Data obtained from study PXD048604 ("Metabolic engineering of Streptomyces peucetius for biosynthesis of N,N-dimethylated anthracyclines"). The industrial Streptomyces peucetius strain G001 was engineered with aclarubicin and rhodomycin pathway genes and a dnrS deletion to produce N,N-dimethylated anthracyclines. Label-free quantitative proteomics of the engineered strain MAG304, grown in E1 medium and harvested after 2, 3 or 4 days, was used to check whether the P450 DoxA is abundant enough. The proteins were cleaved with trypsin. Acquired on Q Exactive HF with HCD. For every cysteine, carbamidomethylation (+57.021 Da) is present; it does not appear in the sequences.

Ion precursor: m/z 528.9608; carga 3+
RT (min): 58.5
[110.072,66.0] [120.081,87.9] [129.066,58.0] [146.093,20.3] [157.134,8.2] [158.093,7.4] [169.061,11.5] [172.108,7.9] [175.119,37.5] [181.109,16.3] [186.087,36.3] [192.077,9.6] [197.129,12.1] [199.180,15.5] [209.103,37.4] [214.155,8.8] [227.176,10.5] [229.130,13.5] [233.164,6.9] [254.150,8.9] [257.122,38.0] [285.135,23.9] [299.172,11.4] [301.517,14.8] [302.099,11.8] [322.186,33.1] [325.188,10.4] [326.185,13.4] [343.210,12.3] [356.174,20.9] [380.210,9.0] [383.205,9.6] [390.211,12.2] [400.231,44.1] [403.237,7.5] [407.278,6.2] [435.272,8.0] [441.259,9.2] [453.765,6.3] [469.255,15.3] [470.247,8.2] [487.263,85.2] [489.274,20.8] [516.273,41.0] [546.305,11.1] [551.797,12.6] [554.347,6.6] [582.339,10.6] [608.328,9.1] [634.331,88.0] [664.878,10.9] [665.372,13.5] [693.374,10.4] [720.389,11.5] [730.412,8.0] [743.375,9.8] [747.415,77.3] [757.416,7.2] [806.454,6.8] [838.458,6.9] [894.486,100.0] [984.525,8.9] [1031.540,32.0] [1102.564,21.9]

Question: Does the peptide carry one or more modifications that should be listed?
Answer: No modifications to list.

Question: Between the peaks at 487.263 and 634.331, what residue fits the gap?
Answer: The distance between the peaks is 147.068, which fits the residue mass of phenylalanine (F), 147.068.

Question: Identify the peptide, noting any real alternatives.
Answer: AGQLLAHFLFSGPAR (99%)

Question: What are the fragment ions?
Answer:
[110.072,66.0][immonium H] [120.081,87.9][immonium F] [129.066,58.0][b2] [146.093,20.3][?] [157.134,8.2][?] [158.093,7.4][y1-NH3] [169.061,11.5][?] [172.108,7.9][y3++] [175.119,37.5][y1] [181.109,16.3][int AH-CO] [186.087,36.3][int GQ] [192.077,9.6][?] [197.129,12.1][?] [199.180,15.5][int LL-CO] [209.103,37.4][int AH] [214.155,8.8][?] [227.176,10.5][int LL] [229.130,13.5][a3] [233.164,6.9][?] [254.150,8.9][?] [257.122,38.0][b3] [285.135,23.9][int HF] [299.172,11.4][int GQL] [301.517,14.8][?] [302.099,11.8][?] [322.186,33.1][int LAH] [325.188,10.4][?] [326.185,13.4][y3-NH3] [343.210,12.3][y3] [356.174,20.9][int AHF] [380.210,9.0][?] [383.205,9.6][y4-NH3] [390.211,12.2][?] [400.231,44.1][y4] [403.237,7.5][?] [407.278,6.2][?] [435.272,8.0][int LLAH] [441.259,9.2][?] [453.765,6.3][?] [469.255,15.3][y5-H2O] [470.247,8.2][?] [487.263,85.2][y5] [489.274,20.8][?] [516.273,41.0][y9++] [546.305,11.1][?] [551.797,12.6][y10++] [554.347,6.6][?] [582.339,10.6][?] [608.328,9.1][y11++] [634.331,88.0][y6] [664.878,10.9][y12++] [665.372,13.5][?] [693.374,10.4][?] [720.389,11.5][y13-NH3++] [730.412,8.0][?] [743.375,9.8][?] [747.415,77.3][y7] [757.416,7.2][y14++] [806.454,6.8][?] [838.458,6.9][b8] [894.486,100.0][y8] [984.525,8.9][?] [1031.540,32.0][y9] [1102.564,21.9][?]

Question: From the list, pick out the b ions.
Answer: b2, b3 and b8.

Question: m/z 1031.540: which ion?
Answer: The peak at m/z 1031.540 is the ion y9, which here means the last 9 residues (HFLFSGPAR), charge 1+.